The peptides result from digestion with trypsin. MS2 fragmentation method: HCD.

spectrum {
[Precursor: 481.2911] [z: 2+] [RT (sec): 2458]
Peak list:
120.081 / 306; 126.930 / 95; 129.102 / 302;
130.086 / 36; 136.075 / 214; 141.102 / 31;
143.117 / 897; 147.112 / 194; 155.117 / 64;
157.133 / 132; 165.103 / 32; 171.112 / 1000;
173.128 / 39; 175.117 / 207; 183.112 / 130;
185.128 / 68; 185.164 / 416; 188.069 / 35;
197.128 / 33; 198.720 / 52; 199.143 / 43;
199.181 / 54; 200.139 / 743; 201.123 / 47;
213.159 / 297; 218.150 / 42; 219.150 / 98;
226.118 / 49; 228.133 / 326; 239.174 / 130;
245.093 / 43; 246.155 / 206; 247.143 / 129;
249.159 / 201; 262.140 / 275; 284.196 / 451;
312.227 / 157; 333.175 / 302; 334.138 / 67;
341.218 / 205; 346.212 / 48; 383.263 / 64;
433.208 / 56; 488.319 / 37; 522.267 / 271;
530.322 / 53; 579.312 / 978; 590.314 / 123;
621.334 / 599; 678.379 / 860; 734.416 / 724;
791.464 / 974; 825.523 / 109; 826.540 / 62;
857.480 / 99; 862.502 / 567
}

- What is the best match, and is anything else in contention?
  VALVVFADK (confidence 99%)

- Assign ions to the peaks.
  {"171.112": "b2", "579.312": "y5", "791.464": "y7", "143.117": "a2", "678.379": "y6", "862.502": "y8", "284.196": "b3", "185.164": "int(LV-CO)", "120.081": "imm(F)", "333.175": "y3", "129.102": "y1-H2O", "213.159": "int(LV)", "262.140": "y2", "147.112": "y1", "312.227": "int(LVV)", "157.133": "int(AL-CO)", "247.143": "int(VF)", "219.150": "int(VF-CO)", "185.128": "int(AL)", "334.138": "int(FAD)", "383.263": "b4", "433.208": "int(VFAD)", "346.212": "int(VVF)", "199.143": "int(VV)", "130.086": "y1-NH3"}

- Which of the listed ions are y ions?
  y1, y2, y3, y5, y6, y7 and y8.

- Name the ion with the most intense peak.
  The peak at m/z 171.112 is assigned to b2, which represents the first 2 residues (VA), charge 1+.